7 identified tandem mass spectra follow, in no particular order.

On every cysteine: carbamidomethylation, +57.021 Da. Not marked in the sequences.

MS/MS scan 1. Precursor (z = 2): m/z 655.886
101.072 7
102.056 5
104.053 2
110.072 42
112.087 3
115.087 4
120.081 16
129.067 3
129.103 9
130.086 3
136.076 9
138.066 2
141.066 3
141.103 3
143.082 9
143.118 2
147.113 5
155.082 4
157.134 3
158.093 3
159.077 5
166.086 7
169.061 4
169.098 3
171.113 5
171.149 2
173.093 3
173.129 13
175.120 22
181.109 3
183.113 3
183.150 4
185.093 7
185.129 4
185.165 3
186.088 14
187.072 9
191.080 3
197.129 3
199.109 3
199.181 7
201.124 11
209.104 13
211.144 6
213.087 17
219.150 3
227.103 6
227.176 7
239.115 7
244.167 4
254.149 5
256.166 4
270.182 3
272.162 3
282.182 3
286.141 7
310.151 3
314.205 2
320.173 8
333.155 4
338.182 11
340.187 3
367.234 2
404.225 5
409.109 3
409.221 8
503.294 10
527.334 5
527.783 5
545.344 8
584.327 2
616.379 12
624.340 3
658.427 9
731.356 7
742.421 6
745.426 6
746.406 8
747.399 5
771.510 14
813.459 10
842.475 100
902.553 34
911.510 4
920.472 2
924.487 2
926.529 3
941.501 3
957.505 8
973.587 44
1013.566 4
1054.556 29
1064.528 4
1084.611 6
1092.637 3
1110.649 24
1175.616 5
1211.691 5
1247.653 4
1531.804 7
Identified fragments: 175.120 (y1 +R), 545.344 (y5), 658.427 (y6 +L), 771.510 (y7 +L), 902.553 (y8 +M), 973.587 (y9 +A), 1110.649 (y10 +H), 1211.691 (y11 +T), 201.124 (b2 +VT), 338.182 (b3 +H), 409.221 (b4 +A), 158.093 (y1-NH3), 527.334 (y5-H2O), 1092.637 (y10-H2O), 183.113 (b2-H2O), 320.173 (b3-H2O), 173.129 (a2), 310.151 (THA internal), 104.053 (Imm-M), 110.072 (Imm-H), 112.087 (Imm-R-NH3)
Best hit: VTHAMLLSVIAR (99%)
Molecular formula: C58H103N17O15S
Theoretical neutral mass: 1309.7540 Da

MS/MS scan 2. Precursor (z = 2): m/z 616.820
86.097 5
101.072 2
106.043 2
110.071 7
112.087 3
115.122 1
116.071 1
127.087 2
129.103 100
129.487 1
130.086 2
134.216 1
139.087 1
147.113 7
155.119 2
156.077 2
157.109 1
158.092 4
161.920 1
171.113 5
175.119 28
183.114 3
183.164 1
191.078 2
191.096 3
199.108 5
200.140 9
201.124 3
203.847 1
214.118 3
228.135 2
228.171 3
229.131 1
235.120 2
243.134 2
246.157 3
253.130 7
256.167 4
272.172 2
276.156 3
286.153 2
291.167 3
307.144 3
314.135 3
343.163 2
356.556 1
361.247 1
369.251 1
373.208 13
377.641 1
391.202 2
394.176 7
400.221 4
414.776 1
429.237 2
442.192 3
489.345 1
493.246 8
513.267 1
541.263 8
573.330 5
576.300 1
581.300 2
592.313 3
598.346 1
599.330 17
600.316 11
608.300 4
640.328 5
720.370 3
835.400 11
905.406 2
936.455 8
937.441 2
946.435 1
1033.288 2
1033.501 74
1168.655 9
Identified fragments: 147.113 (y1 +K), 307.144 (y2 +C), 394.176 (y3 +S), 493.246 (y4 +V), 592.313 (y5 +V), 720.370 (y6 +Q), 835.400 (y7 +D), 936.455 (y8 +T), 1033.501 (y9 +P), 581.300 (y10++ +K), 200.140 (b2 +AK), 513.267 (b5 +PTD), 129.103 (y1-H2O), 130.086 (y1-NH3), 183.114 (b2-NH3), 314.135 (PTD internal), 343.163 (DQV internal), 442.192 (PTDQ internal), 541.263 (PTDQV internal), 640.328 (PTDQVV internal), 101.072 (Imm-Q)
Best hit: AKPTDQVVSCK (99%)
Molecular formula: C51H89N15O18S
Theoretical neutral mass: 1231.6231 Da

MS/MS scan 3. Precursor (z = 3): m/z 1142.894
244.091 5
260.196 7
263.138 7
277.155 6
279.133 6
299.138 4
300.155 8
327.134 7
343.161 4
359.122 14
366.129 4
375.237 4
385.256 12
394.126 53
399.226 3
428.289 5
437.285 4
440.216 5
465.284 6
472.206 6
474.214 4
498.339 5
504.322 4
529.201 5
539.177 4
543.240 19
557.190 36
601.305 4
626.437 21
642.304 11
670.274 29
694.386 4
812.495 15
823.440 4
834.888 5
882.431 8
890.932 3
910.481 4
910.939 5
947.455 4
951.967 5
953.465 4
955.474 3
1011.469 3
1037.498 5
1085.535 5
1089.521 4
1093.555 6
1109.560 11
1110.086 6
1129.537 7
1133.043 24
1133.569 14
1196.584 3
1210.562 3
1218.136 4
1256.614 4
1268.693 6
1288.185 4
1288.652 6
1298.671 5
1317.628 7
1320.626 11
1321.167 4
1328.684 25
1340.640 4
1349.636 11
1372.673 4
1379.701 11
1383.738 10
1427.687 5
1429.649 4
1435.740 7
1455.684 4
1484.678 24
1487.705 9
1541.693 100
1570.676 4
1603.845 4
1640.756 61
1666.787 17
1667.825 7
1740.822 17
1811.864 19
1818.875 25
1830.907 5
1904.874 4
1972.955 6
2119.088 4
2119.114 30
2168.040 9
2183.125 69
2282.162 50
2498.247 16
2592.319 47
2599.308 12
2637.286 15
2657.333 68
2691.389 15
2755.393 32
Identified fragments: 385.256 (y3 +PLR), 498.339 (y4 +L), 626.437 (y5 +K), 812.495 (y7 +AD), 1383.738 (y12), 1667.825 (y14 +HM(+15.99)), 1830.907 (y15 +Y), 1972.955 (y17 +AA), 2183.125 (y19 +PL), 2282.162 (y20 +V), 2498.247 (y22 +SE), 2599.308 (y23 +T), 1328.684 (y24++ +G), 2755.393 (y25 +V), 394.126 (b3 +DDY), 557.190 (b4 +Y), 670.274 (b5 +L), 1603.845 (y14-CH4SO), 2119.114 (y19-CH4SO), 2592.319 (y24-CH4SO), 2691.389 (y25-CH4SO), 539.177 (b4-H2O), 366.129 (a3), 399.226 (IVDA internal), 440.216 (YYL internal)
Best hit: DDYYLVGTSEVPLAAYHM(+15.99)DEIVDADKLPLR isolated at M+2 (99%)
Molecular formula: C153H234N36O51S
Theoretical neutral mass: 3423.6544 Da

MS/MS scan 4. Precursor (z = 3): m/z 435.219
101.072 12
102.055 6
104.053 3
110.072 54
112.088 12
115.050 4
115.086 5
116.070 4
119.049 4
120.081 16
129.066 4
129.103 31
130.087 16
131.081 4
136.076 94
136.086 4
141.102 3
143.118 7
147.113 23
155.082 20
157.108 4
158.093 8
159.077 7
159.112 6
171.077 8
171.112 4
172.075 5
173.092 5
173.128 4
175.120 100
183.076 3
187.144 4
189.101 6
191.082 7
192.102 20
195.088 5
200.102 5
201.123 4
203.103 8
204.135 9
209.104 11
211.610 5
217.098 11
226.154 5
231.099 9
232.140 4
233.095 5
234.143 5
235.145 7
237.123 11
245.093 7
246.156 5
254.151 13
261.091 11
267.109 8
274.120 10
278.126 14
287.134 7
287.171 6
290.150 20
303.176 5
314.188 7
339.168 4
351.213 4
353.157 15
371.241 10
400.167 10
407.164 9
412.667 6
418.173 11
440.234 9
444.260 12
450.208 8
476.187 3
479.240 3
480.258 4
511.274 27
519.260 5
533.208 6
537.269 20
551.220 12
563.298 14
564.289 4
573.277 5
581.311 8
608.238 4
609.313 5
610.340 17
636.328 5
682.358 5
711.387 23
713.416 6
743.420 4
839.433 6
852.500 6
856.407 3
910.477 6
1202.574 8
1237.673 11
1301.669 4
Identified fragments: 175.120 (y1 +R), 303.176 (y2 +Q), 440.234 (y3 +H), 511.274 (y4 +A), 610.340 (y5 +V), 711.387 (y6 +T), 839.433 (y7 +Q), 910.477 (y8 +A), 157.108 (y1-H2O), 158.093 (y1-NH3), 237.123 (a2), 101.072 (Imm-Q), 102.055 (Imm-E), 110.072 (Imm-H), 112.088 (Imm-R-NH3), 136.076 (Imm-Y)
Best hit: YTEAQTVAHQR (99%)
Molecular formula: C55H86N18O19
Theoretical neutral mass: 1302.6317 Da

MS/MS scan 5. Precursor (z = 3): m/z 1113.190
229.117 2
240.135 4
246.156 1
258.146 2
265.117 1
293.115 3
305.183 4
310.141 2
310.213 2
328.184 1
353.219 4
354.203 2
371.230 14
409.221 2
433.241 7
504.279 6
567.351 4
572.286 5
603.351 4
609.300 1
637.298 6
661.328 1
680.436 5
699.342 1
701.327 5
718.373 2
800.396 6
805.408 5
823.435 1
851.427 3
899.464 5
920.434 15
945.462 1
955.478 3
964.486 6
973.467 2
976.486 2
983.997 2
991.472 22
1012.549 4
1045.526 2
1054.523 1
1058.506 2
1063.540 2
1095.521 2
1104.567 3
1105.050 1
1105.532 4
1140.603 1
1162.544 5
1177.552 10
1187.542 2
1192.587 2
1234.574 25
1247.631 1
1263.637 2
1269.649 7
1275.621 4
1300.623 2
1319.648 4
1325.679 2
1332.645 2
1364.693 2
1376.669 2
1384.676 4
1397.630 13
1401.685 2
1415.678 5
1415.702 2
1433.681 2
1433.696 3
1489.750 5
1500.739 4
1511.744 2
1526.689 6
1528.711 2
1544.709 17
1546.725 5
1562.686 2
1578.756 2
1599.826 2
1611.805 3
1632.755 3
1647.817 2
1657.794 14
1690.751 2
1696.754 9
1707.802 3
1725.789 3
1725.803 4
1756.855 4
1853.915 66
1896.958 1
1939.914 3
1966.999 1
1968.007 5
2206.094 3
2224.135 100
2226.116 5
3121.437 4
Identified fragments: 305.183 (y3 +SAK), 433.241 (y5 +GA), 504.279 (y6 +A), 603.351 (y7 +V), 718.373 (y8 +D), 805.408 (y9 +S), 920.434 (y10 +D), 991.472 (y11 +A), 1177.552 (y12 +W), 1234.574 (y13 +G), 1397.630 (y14 +Y), 1526.689 (y15 +E), 851.427 (b8), 1319.648 (b12), 1376.669 (b13 +G), 1489.750 (b14 +L), 1647.817 (b16 +GT), 1939.914 (b18 +YE), 973.467 (y11-H2O), 823.435 (a8), 637.298 (PTETAH internal)
Best hit: TLPTETAHPELEGLGTYEYGWADSDVAGASAK isolated at M+1 (99%)
Molecular formula: C147H218N36O53
Theoretical neutral mass: 3335.5470 Da

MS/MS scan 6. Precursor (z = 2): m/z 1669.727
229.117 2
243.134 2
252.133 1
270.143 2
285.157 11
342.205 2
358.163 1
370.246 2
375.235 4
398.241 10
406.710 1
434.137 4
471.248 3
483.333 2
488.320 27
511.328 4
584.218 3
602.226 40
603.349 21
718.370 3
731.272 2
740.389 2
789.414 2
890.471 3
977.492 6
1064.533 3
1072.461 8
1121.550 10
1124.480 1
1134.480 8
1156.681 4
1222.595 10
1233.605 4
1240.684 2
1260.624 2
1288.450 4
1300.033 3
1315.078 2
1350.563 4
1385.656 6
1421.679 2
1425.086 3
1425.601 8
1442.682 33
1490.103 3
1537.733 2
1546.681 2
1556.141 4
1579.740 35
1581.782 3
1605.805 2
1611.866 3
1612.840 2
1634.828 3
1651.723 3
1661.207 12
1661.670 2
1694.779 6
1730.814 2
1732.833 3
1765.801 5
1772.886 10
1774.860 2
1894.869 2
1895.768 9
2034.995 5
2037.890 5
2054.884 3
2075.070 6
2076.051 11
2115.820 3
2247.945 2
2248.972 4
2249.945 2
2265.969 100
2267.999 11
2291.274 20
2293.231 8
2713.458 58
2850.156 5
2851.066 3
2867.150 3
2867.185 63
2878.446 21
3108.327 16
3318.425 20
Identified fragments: 375.235 (y3 +SLR), 488.320 (y4 +L), 603.349 (y5 +D), 718.370 (y6 +D), 789.414 (y7 +A), 890.471 (y8 +T), 977.492 (y9 +S), 1064.533 (y10 +S), 1121.550 (y11 +G), 1222.595 (y12 +T), 1385.656 (y13 +Y), 1442.682 (y14 +G), 1579.740 (y15 +H), 1694.779 (y16 +D), 1765.801 (y17 +A), 1894.869 (y18 +E), 2054.884 (y19 +C), 2265.969 (y21 +PN), 2867.185 (y27), 229.117 (b2 +LD), 342.205 (b3 +L), 471.248 (b4 +E), 740.389 (b7 +PAT), 1072.461 (b10 +CGD), 1895.768 (b17), 2115.820 (b19 +GY), 2850.156 (b27), 2247.945 (y21-H2O), 2248.972 (y21-NH3), 1124.480 (y21-H2O++), 1425.086 (y27-H2O++), 1490.103 (y28-NH3++), 1425.601 (b13-H2O), 243.134 (LE internal), 358.163 (DLE internal), 434.137 (TCGD internal), 602.226 (PATCGD internal)
Best hit: LDLEPATCGDPNCEADHGYTGSSTADDLSLR isolated at M+1 (99%)
Molecular formula: C135H209N39O56S2
Theoretical neutral mass: 3336.4147 Da

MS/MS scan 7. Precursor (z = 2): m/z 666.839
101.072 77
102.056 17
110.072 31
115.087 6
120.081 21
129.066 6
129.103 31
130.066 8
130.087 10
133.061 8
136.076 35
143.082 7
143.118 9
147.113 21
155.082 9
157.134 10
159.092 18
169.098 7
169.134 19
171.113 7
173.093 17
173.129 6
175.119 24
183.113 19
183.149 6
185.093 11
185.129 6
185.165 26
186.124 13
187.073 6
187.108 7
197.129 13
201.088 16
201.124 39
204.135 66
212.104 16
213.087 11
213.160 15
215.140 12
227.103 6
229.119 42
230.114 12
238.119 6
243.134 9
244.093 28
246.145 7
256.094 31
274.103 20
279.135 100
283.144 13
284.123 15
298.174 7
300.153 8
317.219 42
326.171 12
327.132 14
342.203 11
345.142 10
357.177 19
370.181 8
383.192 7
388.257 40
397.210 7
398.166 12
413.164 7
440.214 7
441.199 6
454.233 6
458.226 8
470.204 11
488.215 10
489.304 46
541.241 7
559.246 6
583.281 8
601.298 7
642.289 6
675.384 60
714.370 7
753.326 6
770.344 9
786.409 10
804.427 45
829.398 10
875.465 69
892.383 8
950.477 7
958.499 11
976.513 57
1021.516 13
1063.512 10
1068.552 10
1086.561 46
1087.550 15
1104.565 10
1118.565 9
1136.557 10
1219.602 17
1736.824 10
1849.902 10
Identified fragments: 147.113 (y1 +K), 204.135 (y2 +G), 317.219 (y3 +L), 388.257 (y4 +A), 489.304 (y5 +T), 675.384 (y6 +W), 804.427 (y7 +E), 875.465 (y8 +A), 976.513 (y9 +T), 1104.565 (y10 +Q), 1219.602 (y11 +D), 229.119 (b2 +LD), 357.177 (b3 +Q), 458.226 (b4 +T), 129.103 (y1-H2O), 130.087 (y1-NH3), 186.124 (y2-H2O), 187.108 (y2-NH3), 786.409 (y7-H2O), 958.499 (y9-H2O), 1086.561 (y10-H2O), 1087.550 (y10-NH3), 601.298 (y11-H2O++), 440.214 (b4-H2O), 441.199 (b4-NH3), 201.124 (a2), 143.118 (LG-CO internal), 155.082 (TA-H2O internal), 157.134 (AL-CO internal), 171.113 (LG internal), 173.093 (TA internal), 185.129 (AL internal), 201.088 (AE internal), 212.104 (QT-H2O internal), 230.114 (QT internal), 244.093 (DQ internal), 327.132 (DQT-H2O internal), 345.142 (DQT internal), 488.215 (TAEW internal), 101.072 (Imm-Q), 102.056 (Imm-E), 159.092 (Imm-W)
Best hit: LDQTAEWTALGK (90%)
Molecular formula: C59H93N15O20
Theoretical neutral mass: 1331.6721 Da

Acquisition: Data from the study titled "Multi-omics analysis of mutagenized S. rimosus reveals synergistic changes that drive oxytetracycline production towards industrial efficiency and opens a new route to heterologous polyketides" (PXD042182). The material is from Streptomyces rimosus subsp. rimosus. Protein digestion was performed with trypsin. Acquisition instrument: Q Exactive HF. Charge deconvolution was applied to those fragments whose charge was readable.